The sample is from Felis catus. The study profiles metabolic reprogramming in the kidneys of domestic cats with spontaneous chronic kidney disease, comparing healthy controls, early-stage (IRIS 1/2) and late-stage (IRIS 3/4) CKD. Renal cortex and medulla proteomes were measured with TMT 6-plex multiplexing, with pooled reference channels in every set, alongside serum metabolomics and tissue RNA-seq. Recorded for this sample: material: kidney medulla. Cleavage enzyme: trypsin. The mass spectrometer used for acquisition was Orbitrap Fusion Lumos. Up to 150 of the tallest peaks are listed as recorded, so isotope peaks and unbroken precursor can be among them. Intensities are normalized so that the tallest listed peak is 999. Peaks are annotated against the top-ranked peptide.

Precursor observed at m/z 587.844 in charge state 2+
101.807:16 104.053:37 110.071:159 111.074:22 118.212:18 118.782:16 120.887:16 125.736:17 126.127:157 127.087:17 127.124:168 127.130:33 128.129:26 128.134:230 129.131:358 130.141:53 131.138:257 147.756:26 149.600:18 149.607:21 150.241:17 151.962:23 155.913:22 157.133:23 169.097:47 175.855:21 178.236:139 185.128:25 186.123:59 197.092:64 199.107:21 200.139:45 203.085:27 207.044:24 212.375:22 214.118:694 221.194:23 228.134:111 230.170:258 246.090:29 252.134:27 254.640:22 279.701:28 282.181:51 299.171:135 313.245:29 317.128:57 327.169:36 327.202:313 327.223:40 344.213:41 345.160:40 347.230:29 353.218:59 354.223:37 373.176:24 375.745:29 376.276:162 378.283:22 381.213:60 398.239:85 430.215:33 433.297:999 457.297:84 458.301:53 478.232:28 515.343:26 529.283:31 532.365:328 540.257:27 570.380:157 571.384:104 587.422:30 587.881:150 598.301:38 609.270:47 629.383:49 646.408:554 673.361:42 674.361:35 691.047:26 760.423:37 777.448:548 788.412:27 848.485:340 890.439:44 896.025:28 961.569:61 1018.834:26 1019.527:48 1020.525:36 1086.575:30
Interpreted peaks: y1 376.276, y2 433.297, y3 532.365, y4 646.408, y5 777.448, y6 848.485, y7 961.569, b2 214.118, b3 327.202, b4 398.239, b5 529.283, y3-17 515.343, y4-17 629.383, y5-17 760.423, b2-17 197.092, b4-17 381.213, a2 186.123, int(LA-28) 157.133, int(LA) 185.128, int(NL-28) 200.139, int(AM) 203.085, int(NL) 228.134, int(MN) 246.090, int(NLA) 299.171, int(AMN) 317.128, int(MNV) 345.160, imm M 104.053, tag ion 230.170, tag reporter 126.127, tag reporter 127.124, tag reporter 127.130, tag reporter 128.129, tag reporter 128.134, tag reporter 129.131, tag reporter 130.141, tag reporter 131.138
Best candidate: VNLAMNVGK[TMT6plex], high
PTMs: a TMT 6/10/11-plex tag on K9 | Chemical formula: C48[13C]4H92N13[15N]O14S | Calculated mass: 1173.6743 Da | Share of listed intensity explained: 74% | Source protein: Pyruvate kinase PKM (PKM, P11979) | Residues: 490-498 | Precursor neutral mass: 1173.673 Da | Order not shown by the fragments: V1-N2